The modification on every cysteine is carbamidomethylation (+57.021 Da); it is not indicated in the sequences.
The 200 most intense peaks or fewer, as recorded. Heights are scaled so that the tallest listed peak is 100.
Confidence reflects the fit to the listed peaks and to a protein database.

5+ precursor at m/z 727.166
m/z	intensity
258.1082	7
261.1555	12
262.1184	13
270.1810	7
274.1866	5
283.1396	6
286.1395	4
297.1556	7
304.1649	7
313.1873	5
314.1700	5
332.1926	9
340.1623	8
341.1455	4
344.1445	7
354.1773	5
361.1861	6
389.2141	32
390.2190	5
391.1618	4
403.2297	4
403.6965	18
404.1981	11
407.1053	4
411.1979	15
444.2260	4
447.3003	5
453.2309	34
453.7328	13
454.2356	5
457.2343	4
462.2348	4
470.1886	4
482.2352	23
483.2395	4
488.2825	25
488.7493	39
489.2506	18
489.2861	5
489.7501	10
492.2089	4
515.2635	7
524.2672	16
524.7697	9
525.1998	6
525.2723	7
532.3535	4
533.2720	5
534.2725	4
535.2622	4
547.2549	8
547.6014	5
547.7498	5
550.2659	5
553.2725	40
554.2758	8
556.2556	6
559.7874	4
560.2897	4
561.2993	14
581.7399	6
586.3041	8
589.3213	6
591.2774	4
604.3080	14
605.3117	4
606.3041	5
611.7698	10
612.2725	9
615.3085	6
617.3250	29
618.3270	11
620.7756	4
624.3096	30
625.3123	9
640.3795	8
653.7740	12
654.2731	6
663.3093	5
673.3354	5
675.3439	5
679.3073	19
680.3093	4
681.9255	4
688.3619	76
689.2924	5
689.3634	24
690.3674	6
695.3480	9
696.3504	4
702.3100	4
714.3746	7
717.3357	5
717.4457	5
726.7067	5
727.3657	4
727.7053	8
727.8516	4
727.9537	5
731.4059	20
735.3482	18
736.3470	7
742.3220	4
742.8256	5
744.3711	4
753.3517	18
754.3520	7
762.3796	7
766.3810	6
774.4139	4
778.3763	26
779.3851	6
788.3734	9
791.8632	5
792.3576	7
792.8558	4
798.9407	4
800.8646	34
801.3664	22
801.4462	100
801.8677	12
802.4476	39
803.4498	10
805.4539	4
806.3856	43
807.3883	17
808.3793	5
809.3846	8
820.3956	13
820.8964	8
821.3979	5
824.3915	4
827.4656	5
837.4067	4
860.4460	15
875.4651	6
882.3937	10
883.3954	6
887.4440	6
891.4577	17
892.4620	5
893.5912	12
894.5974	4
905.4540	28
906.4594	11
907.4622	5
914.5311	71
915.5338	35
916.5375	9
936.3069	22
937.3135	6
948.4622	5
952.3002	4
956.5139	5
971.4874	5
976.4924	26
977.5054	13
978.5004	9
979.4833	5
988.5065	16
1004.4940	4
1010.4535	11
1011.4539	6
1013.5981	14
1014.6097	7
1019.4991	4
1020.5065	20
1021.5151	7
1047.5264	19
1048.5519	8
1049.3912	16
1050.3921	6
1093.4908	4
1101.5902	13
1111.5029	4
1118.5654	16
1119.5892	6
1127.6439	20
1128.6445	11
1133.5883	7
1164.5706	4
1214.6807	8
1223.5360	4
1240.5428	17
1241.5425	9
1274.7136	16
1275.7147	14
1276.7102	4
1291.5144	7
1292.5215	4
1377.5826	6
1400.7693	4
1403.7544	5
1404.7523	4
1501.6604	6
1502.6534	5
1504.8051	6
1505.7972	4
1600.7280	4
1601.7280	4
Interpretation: FGVSAAAMAVAAAPGAGGAAAAEEQTEFNVILAEVGANK
Chance of being right: 99%
Modified residues: none | Matched intensity: 44% | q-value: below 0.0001 | From protein: Large ribosomal subunit protein bL12 (rplL, Q0K605) | Species: Cupriavidus necator | Observed mass: 3630.794 Da | Stretches of unproven order: F1-V3, S4-A5, P14-Q25, N38-K39
Peak labels:
m/z 801.45: y8
m/z 688.36: y7
m/z 914.53: y9
m/z 806.39: b9
m/z 802.45: y8 iso1
m/z 915.53: y9 iso1
m/z 389.21: y4
m/z 617.33: y6
m/z 905.45: b10
m/z 976.49: b11
m/z 488.28: y5
m/z 689.36: y7 iso1
m/z 1127.64: y11
m/z 1047.53: b12
m/z 735.35: b8
m/z 807.39: b9 iso1
m/z 1118.57: b13
m/z 1274.71: y12
m/z 411.20: PGAGGA internal
m/z 1275.71: y12 iso1
m/z 1013.60: y10
m/z 604.31: b7
m/z 262.12: FN internal
m/z 261.16: y2
m/z 906.46: b10 iso1
m/z 1128.64: y11 iso1
m/z 618.33: y6 iso1
m/z 803.45: y8 iso2
m/z 788.37: b9-H2O
m/z 916.54: y9 iso2
m/z 332.19: y3
m/z 340.16: PGAGG internal
m/z 586.30: b7-H2O
m/z 1014.61: y10 iso1
m/z 304.16: b3
m/z 515.26: b6-H2O
m/z 258.11: EQ internal
m/z 736.35: b8 iso1
m/z 297.16: AAPG internal
m/z 283.14: PGAG internal
m/z 690.37: y7 iso2
m/z 1504.81: y14
m/z 361.19: FNV internal
m/z 887.44: b10-H2O
m/z 390.22: y4 iso1
m/z 717.34: b8-H2O
m/z 907.46: b10 iso2
m/z 1403.75: y13
m/z 314.17: LAE internal
m/z 533.27: b6
m/z 313.19: AVAA internal
m/z 489.29: y5 iso1
m/z 605.31: b7 iso1
m/z 391.16: EFN internal
m/z 444.23: b5-H2O
m/z 492.21: TEFN internal
m/z 286.14: EVG internal
m/z 1505.80: y14 iso1
m/z 462.23: b5
m/z 1404.75: y13 iso1
m/z 1276.71: y12 iso2
Likely interfering peptide: CDMVDDAELLELVEM(ox)EVR/3 at m/z 728.00, with y2 274.19, y3 403.23, b3 407.11, y4 550.27, y5 679.31, y6 778.38, y7 891.46, b8 936.31, y8 1020.51, b9 1049.39, y9 1133.59, b11 1291.51

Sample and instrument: Species of origin: Cupriavidus necator H16. Bead-beating lysis in urea/TEAB, DTT reduction, chloroacetamide alkylation, Lys-C and trypsin digestion, SPE cleanup; nanoLC C18 (50 cm) 90 min gradient on Q Exactive HF, data-dependent top-8 acquisition, label-free. For digestion, trypsin was used. Fragmentation: HCD; instrument: Q Exactive HF.